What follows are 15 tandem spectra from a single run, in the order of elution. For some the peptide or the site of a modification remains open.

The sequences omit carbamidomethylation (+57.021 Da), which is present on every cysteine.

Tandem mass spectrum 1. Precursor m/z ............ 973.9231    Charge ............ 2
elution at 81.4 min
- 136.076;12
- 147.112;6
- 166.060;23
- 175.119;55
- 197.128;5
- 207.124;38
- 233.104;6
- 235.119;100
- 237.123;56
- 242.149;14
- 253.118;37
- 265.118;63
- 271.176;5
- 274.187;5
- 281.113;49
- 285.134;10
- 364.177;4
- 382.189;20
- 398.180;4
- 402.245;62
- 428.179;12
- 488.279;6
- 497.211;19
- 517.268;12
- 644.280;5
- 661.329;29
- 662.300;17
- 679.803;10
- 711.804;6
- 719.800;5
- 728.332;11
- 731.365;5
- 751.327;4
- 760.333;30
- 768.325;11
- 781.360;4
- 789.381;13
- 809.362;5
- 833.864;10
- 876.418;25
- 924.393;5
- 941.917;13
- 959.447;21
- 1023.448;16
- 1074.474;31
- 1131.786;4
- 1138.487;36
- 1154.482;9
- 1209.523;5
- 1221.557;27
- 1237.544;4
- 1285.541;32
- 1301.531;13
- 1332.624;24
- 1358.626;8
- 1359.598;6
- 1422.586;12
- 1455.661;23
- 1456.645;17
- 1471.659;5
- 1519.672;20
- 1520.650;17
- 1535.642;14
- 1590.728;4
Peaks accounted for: no ion series assigned
Possible identities: no confident match

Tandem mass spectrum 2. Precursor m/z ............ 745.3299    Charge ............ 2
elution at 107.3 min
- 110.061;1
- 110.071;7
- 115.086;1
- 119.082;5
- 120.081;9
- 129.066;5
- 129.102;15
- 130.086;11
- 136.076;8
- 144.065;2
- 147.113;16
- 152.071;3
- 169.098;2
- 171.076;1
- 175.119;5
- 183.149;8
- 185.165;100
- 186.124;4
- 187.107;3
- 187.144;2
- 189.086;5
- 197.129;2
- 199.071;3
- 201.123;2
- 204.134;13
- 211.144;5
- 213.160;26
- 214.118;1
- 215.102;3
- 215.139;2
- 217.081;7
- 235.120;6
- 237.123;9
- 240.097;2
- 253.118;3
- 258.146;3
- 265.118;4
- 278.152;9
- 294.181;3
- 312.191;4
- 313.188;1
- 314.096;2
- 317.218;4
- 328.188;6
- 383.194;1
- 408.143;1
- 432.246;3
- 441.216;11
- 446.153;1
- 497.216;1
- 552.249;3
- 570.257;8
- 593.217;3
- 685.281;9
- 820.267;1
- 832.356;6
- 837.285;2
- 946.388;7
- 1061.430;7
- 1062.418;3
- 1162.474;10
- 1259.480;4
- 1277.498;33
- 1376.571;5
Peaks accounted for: 147.113 (y1) | 278.152 (y2) | 441.216 (y3) | 570.257 (y4) | 685.281 (y5) | 832.356 (y6) | 946.388 (y7) | 1061.430 (y8) | 1162.474 (y9) | 1277.498 (y10) | 1376.571 (y11) | 213.160 (b2) | 328.188 (b3) | 129.102 (y1-H2O) | 130.086 (y1-NH3) | 552.249 (y4-H2O) | 1259.480 (y10-H2O) | 185.165 (a2) | 187.107 (internal VD-CO) | 189.086 (internal DT-CO) | 199.071 (internal DT-H2O) | 215.102 (internal VD) | 217.081 (internal DT) | 408.143 (internal DEY) | 446.153 (internal DTN(deam)N) | 120.081 (Imm-F) | 136.076 (Imm-Y)
Possible identities:
- LVDTN(deam)NFDEYMK, 95%
- LVDTNN(deam)FDEYMK, 5%
Formula: C65H96N14O24S | Precursor mass error: +0.7 ppm

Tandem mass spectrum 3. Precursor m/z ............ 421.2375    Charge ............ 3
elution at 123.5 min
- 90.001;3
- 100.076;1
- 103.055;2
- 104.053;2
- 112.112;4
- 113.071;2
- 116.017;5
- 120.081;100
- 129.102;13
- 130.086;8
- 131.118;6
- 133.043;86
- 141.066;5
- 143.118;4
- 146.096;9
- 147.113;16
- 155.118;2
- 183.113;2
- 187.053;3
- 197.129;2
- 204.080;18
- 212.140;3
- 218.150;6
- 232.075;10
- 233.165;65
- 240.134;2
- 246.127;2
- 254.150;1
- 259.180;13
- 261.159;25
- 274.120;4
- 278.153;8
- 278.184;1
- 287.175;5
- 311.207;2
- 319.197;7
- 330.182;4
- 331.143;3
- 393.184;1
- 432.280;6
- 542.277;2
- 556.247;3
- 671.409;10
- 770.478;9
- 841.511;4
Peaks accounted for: 147.113 (y1) | 218.150 (y2) | 319.197 (y3) | 432.280 (y4) | 671.409 (y7) | 770.478 (y8) | 841.511 (y9) | 261.159 (b2) | 129.102 (y1-H2O) | 130.086 (y1-NH3) | 233.165 (a2) | 113.071 (internal GT(-h2o)-CO) | 141.066 (internal GT(-h2o)) | 155.118 (internal T(-h2o)V-CO) | 183.113 (internal T(-h2o)V) | 204.080 (internal CA-CO) | 232.075 (internal CA) | 240.134 (internal VGT(-h2o)) | 246.127 (internal LC-CO) | 274.120 (internal LC) | 331.143 (internal CAV) | 120.081 (Imm-F) | 133.043 (Imm-C(cam))
Possible identities:
- FLCAVGT(-h2o)VLTAK, 85%
- none of these, 15%
Formula: C58H96N14O15S | Precursor mass error: +0.5 ppm

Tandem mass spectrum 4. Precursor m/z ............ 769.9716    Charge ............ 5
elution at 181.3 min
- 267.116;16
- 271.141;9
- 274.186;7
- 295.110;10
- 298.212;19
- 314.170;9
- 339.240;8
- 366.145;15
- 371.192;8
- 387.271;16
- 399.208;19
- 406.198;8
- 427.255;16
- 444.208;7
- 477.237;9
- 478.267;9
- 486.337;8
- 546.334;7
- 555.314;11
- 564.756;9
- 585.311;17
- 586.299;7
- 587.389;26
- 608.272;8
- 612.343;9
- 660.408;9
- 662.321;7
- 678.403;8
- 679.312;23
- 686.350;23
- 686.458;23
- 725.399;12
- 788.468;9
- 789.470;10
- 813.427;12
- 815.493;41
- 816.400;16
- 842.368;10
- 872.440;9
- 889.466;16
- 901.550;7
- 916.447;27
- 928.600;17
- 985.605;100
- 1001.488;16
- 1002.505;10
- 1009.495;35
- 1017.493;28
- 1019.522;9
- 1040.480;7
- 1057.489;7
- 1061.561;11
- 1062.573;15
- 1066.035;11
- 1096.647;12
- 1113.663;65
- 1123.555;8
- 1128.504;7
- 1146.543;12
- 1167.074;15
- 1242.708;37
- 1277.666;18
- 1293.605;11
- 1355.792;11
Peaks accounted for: 399.208 (y3) | 585.311 (y5) | 686.350 (y6) | 916.447 (y8) | 1017.493 (y9) | 1146.543 (y10) | 1293.605 (y11) | 1009.495 (y17^2+) | 1066.035 (y18^2+) | 1123.555 (y19^2+) | 1167.074 (y20^2+) | 1001.488 (y28^3+) | 406.198 (b3) | 477.237 (b4) | 608.272 (b5) | 679.312 (b6) | 842.368 (b7) | 1128.504 (b10) | 271.141 (internal QAA) | 339.240 (internal PLK) | 366.145 (internal YAM)
Possible identities:
- IEYAMAYSQAAAGALSDIPLKQEEFETTETSVSHR with an M+2 precursor, 98%
Formula: C167H259N43O59S

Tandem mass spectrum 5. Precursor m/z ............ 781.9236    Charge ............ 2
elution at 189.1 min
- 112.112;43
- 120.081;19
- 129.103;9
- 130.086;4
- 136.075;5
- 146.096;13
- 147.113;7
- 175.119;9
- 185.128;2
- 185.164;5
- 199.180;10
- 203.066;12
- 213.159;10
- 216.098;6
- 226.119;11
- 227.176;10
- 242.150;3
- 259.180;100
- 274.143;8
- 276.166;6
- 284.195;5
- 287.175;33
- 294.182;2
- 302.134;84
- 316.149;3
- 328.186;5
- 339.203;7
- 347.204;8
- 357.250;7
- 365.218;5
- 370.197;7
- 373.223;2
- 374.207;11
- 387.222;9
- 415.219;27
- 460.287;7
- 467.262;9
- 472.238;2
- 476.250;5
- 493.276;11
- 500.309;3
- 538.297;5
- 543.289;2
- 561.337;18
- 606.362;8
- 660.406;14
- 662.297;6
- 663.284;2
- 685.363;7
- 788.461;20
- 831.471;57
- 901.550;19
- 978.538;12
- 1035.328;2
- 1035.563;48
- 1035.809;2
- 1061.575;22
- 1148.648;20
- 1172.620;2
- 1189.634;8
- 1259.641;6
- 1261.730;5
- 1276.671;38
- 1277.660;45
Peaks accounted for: 175.119 (y1) | 276.166 (y2) | 347.204 (y3) | 460.287 (y4) | 561.337 (y5) | 660.406 (y6) | 788.461 (y7) | 901.550 (y8) | 1061.575 (y9) | 1189.634 (y10) | 1276.671 (y11) | 287.175 (b2) | 374.207 (b3) | 662.297 (b5) | 1259.641 (y11-NH3) | 146.096 (a1) | 259.180 (a2) | 387.222 (internal TLAT) | 120.081 (Imm-F)
Possible identities:
- (+26)-FLSQCLQVTLATR, 80%
- none of these, 20%

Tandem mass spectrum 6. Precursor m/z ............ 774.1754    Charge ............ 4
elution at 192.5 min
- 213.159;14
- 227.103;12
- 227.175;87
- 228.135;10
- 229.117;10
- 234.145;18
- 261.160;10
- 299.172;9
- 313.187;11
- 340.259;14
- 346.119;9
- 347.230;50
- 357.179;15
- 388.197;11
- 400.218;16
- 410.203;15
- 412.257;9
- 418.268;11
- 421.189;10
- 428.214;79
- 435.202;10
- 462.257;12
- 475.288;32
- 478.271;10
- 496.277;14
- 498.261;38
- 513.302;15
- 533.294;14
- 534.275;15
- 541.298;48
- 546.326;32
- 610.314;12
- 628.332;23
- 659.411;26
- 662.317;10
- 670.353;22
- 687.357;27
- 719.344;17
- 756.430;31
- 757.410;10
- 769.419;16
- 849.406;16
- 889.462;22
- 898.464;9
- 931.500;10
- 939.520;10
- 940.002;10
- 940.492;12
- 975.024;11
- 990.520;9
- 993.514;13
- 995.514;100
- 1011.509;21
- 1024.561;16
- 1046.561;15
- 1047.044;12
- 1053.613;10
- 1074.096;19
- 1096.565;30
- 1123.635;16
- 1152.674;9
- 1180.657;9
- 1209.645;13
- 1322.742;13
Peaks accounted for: no ion series assigned
Possible identities: not identified

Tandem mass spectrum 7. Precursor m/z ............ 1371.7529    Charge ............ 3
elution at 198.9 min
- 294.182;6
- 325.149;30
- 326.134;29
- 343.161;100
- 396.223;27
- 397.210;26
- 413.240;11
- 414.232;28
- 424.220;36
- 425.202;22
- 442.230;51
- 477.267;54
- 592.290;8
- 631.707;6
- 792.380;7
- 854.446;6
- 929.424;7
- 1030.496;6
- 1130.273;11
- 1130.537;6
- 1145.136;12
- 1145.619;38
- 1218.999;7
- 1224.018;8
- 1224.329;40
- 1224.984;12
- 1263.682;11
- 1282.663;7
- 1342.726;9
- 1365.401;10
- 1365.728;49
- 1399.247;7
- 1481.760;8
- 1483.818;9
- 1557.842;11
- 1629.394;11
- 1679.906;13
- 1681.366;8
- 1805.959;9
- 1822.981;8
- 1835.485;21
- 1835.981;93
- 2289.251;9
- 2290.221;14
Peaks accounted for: 477.267 (y5) | 592.290 (y6) | 792.380 (y8) | 929.424 (y9) | 1481.760 (y15) | 2289.251 (y22) | 1145.136 (y22^2+) | 1483.818 (y29^2+) | 1629.394 (y32^2+) | 1679.906 (y33^2+) | 1835.485 (y36^2+) | 343.161 (b3) | 442.230 (b4) | 854.446 (b8) | 1822.981 (b18) | 325.149 (b3-H2O) | 326.134 (b3-NH3) | 424.220 (b4-H2O) | 425.202 (b4-NH3) | 1805.959 (b18-NH3) | 414.232 (a4) | 1365.401 (p-NH3^3+) | 413.240 (internal PTLT) | 1365.728 (p-NH3^3+ M+1) | 1835.981 (y36^2+ M+1)
Possible identities:
- QVDVPTLTGSFGILASHVPTLQVLRPGVVTVHAEDGTATK with an M+2 precursor, 85%
- QVDVPTLTGSFGILASHVPTLQ(deam)VLRPGVVTVHAEDGTATK with an M+1 precursor, 5%
Formula: C183H300N50O57

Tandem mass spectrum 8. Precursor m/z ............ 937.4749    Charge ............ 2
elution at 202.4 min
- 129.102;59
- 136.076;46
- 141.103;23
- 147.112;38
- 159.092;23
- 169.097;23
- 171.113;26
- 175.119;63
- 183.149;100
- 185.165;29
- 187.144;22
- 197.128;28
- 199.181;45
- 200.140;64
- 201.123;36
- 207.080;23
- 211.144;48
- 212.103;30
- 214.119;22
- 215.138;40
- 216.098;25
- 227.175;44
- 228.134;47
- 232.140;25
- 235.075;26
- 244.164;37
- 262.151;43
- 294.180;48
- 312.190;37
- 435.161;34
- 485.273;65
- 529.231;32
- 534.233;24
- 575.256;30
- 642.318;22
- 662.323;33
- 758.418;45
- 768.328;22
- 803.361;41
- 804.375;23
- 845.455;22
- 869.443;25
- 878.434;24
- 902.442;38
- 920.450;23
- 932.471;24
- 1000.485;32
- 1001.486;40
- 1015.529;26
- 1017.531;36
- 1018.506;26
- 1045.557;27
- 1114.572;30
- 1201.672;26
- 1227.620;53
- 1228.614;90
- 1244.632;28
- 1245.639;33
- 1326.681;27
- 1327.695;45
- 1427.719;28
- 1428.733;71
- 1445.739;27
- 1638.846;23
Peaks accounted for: no ion series assigned
Possible identities: no reliable match

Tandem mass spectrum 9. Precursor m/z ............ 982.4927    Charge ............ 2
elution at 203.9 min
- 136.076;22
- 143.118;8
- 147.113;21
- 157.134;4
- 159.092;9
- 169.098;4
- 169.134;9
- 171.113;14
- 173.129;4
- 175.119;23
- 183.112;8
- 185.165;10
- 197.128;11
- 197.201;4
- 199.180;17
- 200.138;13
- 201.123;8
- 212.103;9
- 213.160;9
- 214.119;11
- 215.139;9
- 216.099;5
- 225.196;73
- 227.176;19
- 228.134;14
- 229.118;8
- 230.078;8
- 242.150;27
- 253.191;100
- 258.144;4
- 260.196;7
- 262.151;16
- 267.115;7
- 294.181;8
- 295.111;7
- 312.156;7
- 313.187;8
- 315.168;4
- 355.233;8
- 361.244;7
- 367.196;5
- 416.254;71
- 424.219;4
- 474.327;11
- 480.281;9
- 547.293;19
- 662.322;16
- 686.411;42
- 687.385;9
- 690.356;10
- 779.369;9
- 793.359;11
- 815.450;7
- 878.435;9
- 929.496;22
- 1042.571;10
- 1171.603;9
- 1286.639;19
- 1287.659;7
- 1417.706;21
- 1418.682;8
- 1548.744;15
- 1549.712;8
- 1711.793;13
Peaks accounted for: 147.113 (y1) | 260.196 (y2) | 361.244 (y3) | 474.327 (y4) | 686.411 (y6) | 815.450 (y7) | 929.496 (y8) | 1042.571 (y9) | 1171.603 (y10) | 1286.639 (y11) | 1417.706 (y12) | 1548.744 (y13) | 1711.793 (y14) | 253.191 (b2) | 416.254 (b3) | 547.293 (b4) | 793.359 (b6) | 225.196 (a2) | 197.128 (internal LT-H2O) | 200.138 (internal IN-CO) | 201.123 (internal DL-CO) | 215.139 (internal LT) | 228.134 (internal IN) | 229.118 (internal DL) | 267.115 (internal YM-CO) | 295.111 (internal YM) | 136.076 (Imm-Y)
Possible identities:
- (+26)-ILYMMDEINEPDLTLK, 85%
- none of these, 15%
Precursor mass error: +1.3 ppm

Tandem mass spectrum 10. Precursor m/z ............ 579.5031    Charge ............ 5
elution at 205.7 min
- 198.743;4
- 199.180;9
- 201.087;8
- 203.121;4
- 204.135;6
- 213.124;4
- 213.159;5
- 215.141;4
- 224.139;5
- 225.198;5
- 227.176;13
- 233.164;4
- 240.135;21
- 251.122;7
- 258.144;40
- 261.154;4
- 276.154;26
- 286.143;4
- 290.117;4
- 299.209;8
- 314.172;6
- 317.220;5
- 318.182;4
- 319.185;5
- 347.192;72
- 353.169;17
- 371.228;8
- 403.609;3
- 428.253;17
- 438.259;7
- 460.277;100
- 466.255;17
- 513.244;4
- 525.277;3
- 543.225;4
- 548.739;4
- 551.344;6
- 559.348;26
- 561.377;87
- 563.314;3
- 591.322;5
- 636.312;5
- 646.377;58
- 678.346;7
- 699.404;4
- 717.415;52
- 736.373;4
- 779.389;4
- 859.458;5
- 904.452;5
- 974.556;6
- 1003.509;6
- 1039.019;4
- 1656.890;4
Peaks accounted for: 276.154 (y2) | 347.192 (y3) | 460.277 (y4) | 559.348 (y5) | 646.377 (y6) | 717.415 (y7) | 974.556 (y10) | 299.209 (b3) | 428.253 (b4) | 591.322 (b5) | 678.346 (b6) | 904.452 (b8) | 1003.509 (b9) | 1039.019 (b19^2+) | 258.144 (y2-H2O) | 699.404 (y7-H2O) | 201.087 (internal AE) | 213.159 (internal VL) | 286.143 (internal AVD) | 290.117 (internal MSA) | 314.172 (internal LAE) | 371.228 (internal ASVL)
Possible identities:
- LGKEYSPEVHSAVDKFMSAVASVLAEK with an M+1 precursor, 99%
Formula: C129H206N32O41S

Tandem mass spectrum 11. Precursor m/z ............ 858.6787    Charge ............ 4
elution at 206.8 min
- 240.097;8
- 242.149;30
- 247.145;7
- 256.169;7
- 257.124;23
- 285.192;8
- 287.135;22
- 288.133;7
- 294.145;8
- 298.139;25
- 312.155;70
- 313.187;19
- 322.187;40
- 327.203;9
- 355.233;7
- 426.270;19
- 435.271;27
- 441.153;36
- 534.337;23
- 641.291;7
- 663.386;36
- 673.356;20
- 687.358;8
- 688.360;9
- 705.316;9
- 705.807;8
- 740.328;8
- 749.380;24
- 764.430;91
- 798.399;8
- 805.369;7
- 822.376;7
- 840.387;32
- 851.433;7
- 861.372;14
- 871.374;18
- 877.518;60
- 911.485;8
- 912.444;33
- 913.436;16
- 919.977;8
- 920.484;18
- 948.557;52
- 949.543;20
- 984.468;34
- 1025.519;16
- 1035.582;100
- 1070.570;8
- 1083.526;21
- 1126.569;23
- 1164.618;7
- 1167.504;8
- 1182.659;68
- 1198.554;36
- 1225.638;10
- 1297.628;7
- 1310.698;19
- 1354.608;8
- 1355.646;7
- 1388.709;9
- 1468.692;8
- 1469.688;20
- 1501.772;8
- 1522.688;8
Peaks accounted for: 322.187 (y2) | 435.271 (y3) | 534.337 (y4) | 663.386 (y5) | 764.430 (y6) | 877.518 (y7) | 948.557 (y8) | 1035.582 (y9) | 1182.659 (y10) | 1310.698 (y11) | 312.155 (b3) | 740.328 (b14^2+) | 861.372 (b16^2+) | 1198.554 (b22^2+) | 294.145 (b3-H2O) | 242.149 (internal QL) | 257.124 (internal QQ) | 287.135 (internal SAQ) | 298.139 (internal PEA)
Possible identities:
- DPVPEAVSGDM(ox)HN(deam)LNQLSAQQFSALTEVLFR with an M+1 precursor, 40%
- DPVPEAVSGDM(ox)HNLNQLSAQQFSALTEVLFR with an M+2 precursor, 30%
- DPVPEAVSGDM(ox)HNLN(deam)QLSAQQFSALTEVLFR with an M+1 precursor, 10%
- none of these, 20%

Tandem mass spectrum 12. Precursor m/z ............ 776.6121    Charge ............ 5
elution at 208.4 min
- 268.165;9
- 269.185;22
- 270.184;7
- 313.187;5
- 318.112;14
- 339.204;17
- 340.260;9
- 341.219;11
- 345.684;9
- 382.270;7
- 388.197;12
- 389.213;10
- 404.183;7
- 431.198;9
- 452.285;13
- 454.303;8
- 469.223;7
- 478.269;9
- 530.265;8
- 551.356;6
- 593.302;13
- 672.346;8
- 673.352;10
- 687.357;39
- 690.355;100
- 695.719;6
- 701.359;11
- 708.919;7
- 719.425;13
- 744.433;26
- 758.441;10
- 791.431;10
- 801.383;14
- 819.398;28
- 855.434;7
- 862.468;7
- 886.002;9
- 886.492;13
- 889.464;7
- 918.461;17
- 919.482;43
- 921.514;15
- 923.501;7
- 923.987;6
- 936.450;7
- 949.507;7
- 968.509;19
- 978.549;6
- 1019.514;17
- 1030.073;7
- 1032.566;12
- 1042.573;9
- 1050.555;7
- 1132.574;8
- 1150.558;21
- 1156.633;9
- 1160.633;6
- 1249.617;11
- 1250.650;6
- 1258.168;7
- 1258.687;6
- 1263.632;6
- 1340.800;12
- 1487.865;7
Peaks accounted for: 389.213 (y4) | 593.302 (y6) | 690.355 (y7) | 345.684 (y7^2+) | 819.398 (y8) | 918.461 (y9) | 1019.514 (y10) | 1150.558 (y11) | 1249.617 (y12) | 270.184 (b3) | 341.219 (b4) | 454.303 (b5) | 708.919 (b14^2+) | 1487.865 (b15) | 744.433 (b15^2+) | 886.002 (b17^2+) | 921.514 (b18^2+) | 978.549 (b19^2+) | 1042.573 (b20^2+) | 1156.633 (b22^2+) | 801.383 (y8-H2O) | 673.352 (y13-NH3^2+) | 318.112 (internal DMA) | 431.198 (internal IDMA) | 469.223 (internal PWAN)
Possible identities:
- VGLAIKPGTTVEHLAPWANQIDMALVMTVEPGFGGQK with an M+3 precursor, 98%
Formula: C175H279N45O50S2

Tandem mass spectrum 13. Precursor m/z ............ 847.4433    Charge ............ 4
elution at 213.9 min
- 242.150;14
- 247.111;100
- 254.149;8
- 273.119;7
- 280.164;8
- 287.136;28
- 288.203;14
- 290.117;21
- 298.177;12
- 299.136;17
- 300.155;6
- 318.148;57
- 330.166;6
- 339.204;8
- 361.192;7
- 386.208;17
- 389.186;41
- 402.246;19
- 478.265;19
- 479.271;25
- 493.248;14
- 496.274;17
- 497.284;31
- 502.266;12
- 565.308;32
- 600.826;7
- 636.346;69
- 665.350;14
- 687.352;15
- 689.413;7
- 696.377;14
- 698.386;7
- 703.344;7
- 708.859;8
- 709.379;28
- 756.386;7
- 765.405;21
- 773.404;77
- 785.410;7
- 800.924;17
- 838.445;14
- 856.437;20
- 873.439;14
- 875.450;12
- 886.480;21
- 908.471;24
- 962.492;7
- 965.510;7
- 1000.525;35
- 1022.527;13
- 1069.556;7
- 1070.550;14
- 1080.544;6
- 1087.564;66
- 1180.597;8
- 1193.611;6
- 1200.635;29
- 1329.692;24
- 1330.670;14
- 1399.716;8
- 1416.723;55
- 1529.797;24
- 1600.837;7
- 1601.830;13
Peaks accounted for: 288.203 (y2) | 402.246 (y3) | 565.308 (y4) | 636.346 (y5) | 773.404 (y6) | 886.480 (y7) | 1000.525 (y8) | 1087.564 (y9) | 1200.635 (y10) | 600.826 (y10^2+) | 1329.692 (y11) | 665.350 (y11^2+) | 1416.723 (y12) | 708.859 (y12^2+) | 1529.797 (y13) | 765.405 (y13^2+) | 1600.837 (y14) | 800.924 (y14^2+) | 908.471 (y16^2+) | 1022.527 (y18^2+) | 1193.611 (y21^2+) | 1399.716 (y25^2+) | 962.492 (y26^3+) | 247.111 (b2) | 318.148 (b3) | 389.186 (b4) | 502.266 (b5) | 703.344 (b7) | 873.439 (b9) | 756.386 (y6-NH3) | 1069.556 (y9-H2O) | 1070.550 (y9-NH3) | 254.149 (b3-CH4SO) | 361.192 (a4) | 273.119 (internal SNA) | 287.136 (internal SQA) | 290.117 (internal M(ox)AA) | 330.166 (internal LSE)
Possible identities:
- VM(ox)AALSNAVKNLDN(deam)LSQALSELSNLHAYNLR, 45%
- VM(ox)AALSNAVKNLDNLSQALSELSNLHAYNLR with an M+1 precursor, 35%
- VM(ox)AALSNAVKNLDNLSQ(deam)ALSELSNLHAYNLR, 10%
- VM(ox)AALSNAVKN(deam)LDNLSQALSELSNLHAYNLR, 5%

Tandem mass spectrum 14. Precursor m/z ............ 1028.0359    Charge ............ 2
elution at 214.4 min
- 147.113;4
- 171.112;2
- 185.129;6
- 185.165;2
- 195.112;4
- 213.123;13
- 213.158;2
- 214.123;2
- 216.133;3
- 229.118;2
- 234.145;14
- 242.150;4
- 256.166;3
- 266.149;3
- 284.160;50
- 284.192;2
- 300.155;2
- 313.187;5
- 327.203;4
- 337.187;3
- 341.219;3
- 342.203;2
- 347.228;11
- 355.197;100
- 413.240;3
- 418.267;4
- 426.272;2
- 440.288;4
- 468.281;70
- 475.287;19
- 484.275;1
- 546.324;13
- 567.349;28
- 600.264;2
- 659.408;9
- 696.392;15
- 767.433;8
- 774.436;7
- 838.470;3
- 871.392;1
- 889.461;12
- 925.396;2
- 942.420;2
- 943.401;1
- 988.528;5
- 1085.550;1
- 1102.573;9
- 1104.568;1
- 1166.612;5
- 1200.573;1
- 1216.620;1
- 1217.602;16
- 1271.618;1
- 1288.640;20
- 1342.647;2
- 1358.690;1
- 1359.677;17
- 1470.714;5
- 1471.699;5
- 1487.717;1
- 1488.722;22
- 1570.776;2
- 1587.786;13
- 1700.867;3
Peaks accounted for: no ion series assigned
Possible identities: not identified

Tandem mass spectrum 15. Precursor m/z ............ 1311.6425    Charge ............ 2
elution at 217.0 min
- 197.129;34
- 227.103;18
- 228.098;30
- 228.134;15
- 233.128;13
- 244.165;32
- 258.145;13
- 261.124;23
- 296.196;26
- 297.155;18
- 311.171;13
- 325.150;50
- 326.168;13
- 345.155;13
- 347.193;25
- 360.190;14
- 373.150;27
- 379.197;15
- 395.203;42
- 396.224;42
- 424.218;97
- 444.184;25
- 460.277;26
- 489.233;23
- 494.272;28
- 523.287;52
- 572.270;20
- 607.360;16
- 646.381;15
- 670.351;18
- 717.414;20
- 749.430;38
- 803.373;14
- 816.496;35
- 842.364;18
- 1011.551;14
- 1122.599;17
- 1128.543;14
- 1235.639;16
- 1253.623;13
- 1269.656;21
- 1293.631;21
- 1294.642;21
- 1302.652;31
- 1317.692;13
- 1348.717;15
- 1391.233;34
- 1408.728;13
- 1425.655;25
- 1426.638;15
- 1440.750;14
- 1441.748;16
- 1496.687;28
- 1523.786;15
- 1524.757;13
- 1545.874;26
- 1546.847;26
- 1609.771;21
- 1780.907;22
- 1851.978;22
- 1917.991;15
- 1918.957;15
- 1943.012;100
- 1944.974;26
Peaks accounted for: 347.193 (y3) | 460.277 (y4) | 646.381 (y6) | 717.414 (y7) | 816.496 (y8) | 1408.728 (y13) | 1523.786 (y14) | 1780.907 (y17) | 1917.991 (y18) | 842.364 (b7) | 258.145 (y2-H2O) | 1302.652 (p-H2O^2+)
Possible identities:
- EYSPEVHSAVDKFMS(fo)AVASVLAEK, 15%
- EYSPEVHSAVDK(fo)FMSAVASVLAEK, 15%
- none of these, 70%

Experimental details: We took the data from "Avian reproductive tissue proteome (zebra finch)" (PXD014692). The sample was sourced from Taeniopygia guttata. The study characterises the germline-restricted chromosome (GRC) of the zebra finch and tests whether GRC-linked gene paralogs are translated. Testes from seven males and ovaries from two females were analysed by gel-fractionated shotgun proteomics, searching for peptides specific to GRC-linked versus autosomal paralogs. Proteins were cut into peptides with trypsin. Measured on Q Exactive (HCD).